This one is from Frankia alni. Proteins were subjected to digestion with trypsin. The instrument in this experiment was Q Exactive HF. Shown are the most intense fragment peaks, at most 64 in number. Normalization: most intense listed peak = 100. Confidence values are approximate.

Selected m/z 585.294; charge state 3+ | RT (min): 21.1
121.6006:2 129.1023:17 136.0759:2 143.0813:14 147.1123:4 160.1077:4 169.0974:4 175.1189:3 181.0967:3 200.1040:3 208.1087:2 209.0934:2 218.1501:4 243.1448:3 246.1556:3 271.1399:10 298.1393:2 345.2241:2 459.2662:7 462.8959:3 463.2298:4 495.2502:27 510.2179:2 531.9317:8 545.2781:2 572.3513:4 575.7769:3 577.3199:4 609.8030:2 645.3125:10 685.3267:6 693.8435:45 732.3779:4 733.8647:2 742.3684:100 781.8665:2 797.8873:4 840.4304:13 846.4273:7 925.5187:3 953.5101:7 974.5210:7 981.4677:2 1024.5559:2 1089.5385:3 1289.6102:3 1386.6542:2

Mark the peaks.
b2 143.0813, internal PA 169.0974, y1 175.1189, internal AQ 200.1040, a3 243.1448, y2 246.1556, b3 271.1399, internal PAE 298.1393, y3 345.2241, y4 459.2662, y13+++ 495.2502, internal PPAED 510.2179, y9++ 545.2781, y5 572.3513, y10++ 609.8030, y11++ 645.3125, y12-NH3++ 685.3267, y12++ 693.8435, y6 732.3779, y13-NH3++ 733.8647, y13++ 742.3684, b15-NH3++ 781.8665, y14-NH3++ 797.8873, y7 846.4273, y8 974.5210, y9 1089.5385, y11 1289.6102

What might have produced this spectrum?
AAQPPAEDKNC(+57.02)LNVAR (0.99)